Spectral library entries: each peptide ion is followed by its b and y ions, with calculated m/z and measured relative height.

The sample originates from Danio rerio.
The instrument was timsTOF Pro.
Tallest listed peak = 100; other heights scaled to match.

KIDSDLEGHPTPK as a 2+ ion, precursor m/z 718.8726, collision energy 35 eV
242.186	56	b(2)
244.166	100	y(2)
345.213	60	y(3)
357.213	64	b(3)
442.266	73	y(4)
444.245	58	b(4)
559.272	83	b(5)
579.325	63	y(5)
636.346	97	y(6)
672.356	50	b(6)
765.389	28	y(7)
801.399	63	b(7)
858.420	18	b(8)
878.473	88	y(8)
993.500	14	y(9)
995.479	41	b(9)
1080.532	56	y(10)
1092.532	12	b(10)
1193.580	28	b(11)
1195.559	27	y(11)
1308.643	14	y(12)

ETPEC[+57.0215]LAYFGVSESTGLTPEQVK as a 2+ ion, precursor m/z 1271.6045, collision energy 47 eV
246.181	40	y(2)
328.150	23	b(3)
374.240	42	y(3)
457.193	73	b(4)
503.282	41	y(4)
600.335	100	y(5)
617.224	17	b(5)
701.383	39	y(6)
730.308	46	b(6)
801.345	53	b(7)
814.467	49	y(7)
871.488	19	y(8)
964.408	25	b(8)
972.536	9	y(9)
1059.568	27	y(10)
1111.476	21	b(9)
1168.498	9	b(10)
1188.611	14	y(11)
1267.566	30	b(11)
1275.643	59	y(12)
1354.598	21	b(12)
1431.733	23	y(14)
1483.641	34	b(13)
1578.801	22	y(15)
1671.721	9	b(15)

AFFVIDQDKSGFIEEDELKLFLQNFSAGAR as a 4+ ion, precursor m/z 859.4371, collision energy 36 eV
219.113	35	b(2)
303.178	22	y(3)
361.683	26	y(7)^2
366.181	73	b(3)
374.215	25	y(4)
425.712	52	y(8)^2
461.247	8	y(5)
465.250	100	b(4)
482.254	17	y(9)^2
555.788	42	y(10)^2
576.290	22	b(10)^2
578.334	28	b(5)
608.315	42	y(6)
612.330	43	y(11)^2
676.378	16	y(12)^2
678.335	6	b(12)^2
722.358	25	y(7)
732.920	13	y(13)^2
797.441	31	y(14)^2
821.419	37	b(7)
850.417	45	y(8)
854.954	28	y(15)^2
919.476	12	y(16)^2
921.433	27	b(16)^2
936.446	34	b(8)
963.501	13	y(9)
983.997	28	y(17)^2
1040.539	19	y(18)^2
1110.569	20	y(10)
1114.073	28	y(19)^2
1142.584	21	y(20)^2
1163.086	5	b(20)^2
1186.100	17	y(21)^2
1223.653	14	y(11)
1351.748	22	y(12)
1355.663	28	b(12)